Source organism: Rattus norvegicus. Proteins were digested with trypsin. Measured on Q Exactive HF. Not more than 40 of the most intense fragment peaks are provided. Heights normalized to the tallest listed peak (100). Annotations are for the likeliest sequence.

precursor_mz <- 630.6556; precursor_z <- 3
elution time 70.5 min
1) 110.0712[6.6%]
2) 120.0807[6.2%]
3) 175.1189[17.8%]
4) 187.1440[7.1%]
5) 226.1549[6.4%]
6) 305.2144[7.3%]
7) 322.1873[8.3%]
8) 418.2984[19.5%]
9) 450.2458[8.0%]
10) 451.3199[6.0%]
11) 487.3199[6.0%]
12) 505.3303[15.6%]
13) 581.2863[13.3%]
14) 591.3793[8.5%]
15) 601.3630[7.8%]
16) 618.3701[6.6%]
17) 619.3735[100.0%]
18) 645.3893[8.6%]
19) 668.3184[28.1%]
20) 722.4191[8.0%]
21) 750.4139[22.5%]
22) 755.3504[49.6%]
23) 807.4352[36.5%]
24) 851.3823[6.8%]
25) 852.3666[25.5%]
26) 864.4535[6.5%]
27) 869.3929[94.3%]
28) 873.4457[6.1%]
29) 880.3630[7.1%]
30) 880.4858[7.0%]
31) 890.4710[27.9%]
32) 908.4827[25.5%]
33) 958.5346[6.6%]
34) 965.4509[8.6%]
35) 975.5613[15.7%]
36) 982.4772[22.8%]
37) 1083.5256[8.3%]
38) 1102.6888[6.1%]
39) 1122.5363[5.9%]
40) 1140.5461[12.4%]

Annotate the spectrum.
y1: 175.1189
y2: 322.1873
y3: 450.2458
y4: 581.2863
y5: 668.3184
y6: 755.3504
y7: 869.3929
y8: 982.4772
y9: 1083.5256
y10: 1140.5461
b1: 418.2984
b2: 505.3303
b3: 619.3735
b4: 750.4139
b5: 807.4352
b6: 908.4827
y7-H2O: 851.3823
y7-NH3: 852.3666
y8-NH3: 965.4509
y10-H2O: 1122.5363
b2-H2O: 487.3199
b3-H2O: 601.3630
b6-H2O: 890.4710
a3: 591.3793
a4: 722.4191
a6: 880.4858
immonium F: 120.0807
cleaved tag: 305.2144

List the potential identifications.
1. (+304.21)-LSNMGTLNSSMQFR (prob. 99%)

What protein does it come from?
Prickle planar cell polarity protein 2 (Prickle2, A0ABK0LLG8), residues 590 to 603.

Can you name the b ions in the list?
b1, b2, b3, b4, b5 and b6.

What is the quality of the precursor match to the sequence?
The m/z should be 630.6559 in theory, so the error is -0.5 ppm.